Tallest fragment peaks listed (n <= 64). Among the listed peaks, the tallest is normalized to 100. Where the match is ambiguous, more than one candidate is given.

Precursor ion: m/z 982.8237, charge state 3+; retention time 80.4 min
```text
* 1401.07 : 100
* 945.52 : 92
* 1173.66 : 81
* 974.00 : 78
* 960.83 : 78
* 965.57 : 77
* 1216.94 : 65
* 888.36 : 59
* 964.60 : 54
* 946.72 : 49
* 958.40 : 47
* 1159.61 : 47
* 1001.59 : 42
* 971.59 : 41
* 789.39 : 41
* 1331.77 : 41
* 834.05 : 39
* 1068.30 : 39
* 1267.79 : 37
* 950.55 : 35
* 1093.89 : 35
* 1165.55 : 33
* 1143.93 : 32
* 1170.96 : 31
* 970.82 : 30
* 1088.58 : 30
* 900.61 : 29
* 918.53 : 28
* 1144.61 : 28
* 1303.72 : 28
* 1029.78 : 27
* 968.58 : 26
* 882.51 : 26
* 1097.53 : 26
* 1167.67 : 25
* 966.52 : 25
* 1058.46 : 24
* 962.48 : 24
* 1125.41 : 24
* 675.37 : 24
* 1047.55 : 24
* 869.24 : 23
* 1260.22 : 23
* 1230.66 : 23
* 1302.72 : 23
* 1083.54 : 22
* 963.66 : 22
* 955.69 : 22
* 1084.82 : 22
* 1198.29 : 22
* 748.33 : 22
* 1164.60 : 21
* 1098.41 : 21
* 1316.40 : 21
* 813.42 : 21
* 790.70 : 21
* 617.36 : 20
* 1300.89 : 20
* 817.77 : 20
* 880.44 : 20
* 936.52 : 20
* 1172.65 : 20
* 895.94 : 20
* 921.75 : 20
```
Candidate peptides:
1. ADTNLSGPGYANQIDAWNLGVNGGLMGIK: probable
PTMs: none; Precursor mass error: +5.1 ppm; Explained intensity: 28%; Bonds covered: 10 of 28; Protein: Porin (BAE27_08655, A0A1E7YM41); Position in protein: 250-278; Precursor neutral mass: 2945.449 Da; Stretches of unproven order: A1-L5, S6-G9, Y10-A11, N12-W17, G23-I28
Identified fragments: y7+ = 675.37, y8+ = 789.39, y9+ = 888.36, y10+ = 945.52, y11+ = 1058.46, y12+ = 1172.65, y18++ = 950.55, y24++ = 1216.94, b9+ = 813.42, b11+ = 1047.55, b19++ = 1001.59, b28++ = 1401.07, y22++ or b12-NH3+ = 1144.61, y10+ isotope = 946.72

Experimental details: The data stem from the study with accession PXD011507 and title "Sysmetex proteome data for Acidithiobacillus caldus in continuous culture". In terms of species, the sample is from Acidithiobacillus caldus. Acetone-precipitated proteins dissolved in urea/thiourea, reduced with DTT, alkylated with iodoacetamide, digested with LysC then trypsin, desalted on STAGE tips; nano-LC with a 180 min gradient, Orbitrap MS/MS, positive mode, data-dependent acquisition. The sample: strain: DSM 8584; genome: GCF_000175575.2; setting: axenic continuous culture, 38 °C; medium: Mackintosh basal salt medium with 5 mM potassium tetrathionate, pH 2.0. Cleaved with trypsin. Acquired on LTQ Orbitrap Elite with CID. Fragments were measured at unit resolution, so match them within 0.5 m/z.